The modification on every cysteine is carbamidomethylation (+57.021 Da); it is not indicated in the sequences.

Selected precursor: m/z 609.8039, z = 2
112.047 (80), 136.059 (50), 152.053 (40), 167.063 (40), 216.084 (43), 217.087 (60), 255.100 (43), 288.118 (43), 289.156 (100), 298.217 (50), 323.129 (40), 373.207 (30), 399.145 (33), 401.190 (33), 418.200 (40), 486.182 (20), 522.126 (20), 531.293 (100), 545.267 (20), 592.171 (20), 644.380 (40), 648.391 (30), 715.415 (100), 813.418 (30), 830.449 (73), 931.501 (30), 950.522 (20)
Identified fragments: 288.118 -> b3 | 289.156 -> y2 | 298.217 -> internal-ALI | 418.200 -> y3 | 486.182 -> b5-H2O | 531.293 -> y4 | 644.380 -> y5 | 715.415 -> y6 | 813.418 -> y7-NH3 | 830.449 -> y7 | 931.501 -> y8
Interpretation: GTETDALIENR, high, 99%
PTMs: none
Molecular formula: C49H83N15O21
Calculated monoisotopic mass: 1217.5888 Da
Intensity explained: 51%
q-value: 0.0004
Protein match: Guanylate kinase (gmk, O34328)
Protein positions: 139-149
Taxon: Bacillus subtilis
Measured neutral mass: 1217.593 Da

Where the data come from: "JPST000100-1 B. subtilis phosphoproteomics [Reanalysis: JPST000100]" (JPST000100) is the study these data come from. The origin of the sample is Bacillus subtilis. The sample: extract: phosphopeptide enrichment. Digestion was done with trypsin. Spectrometer: TripleTOF 5600.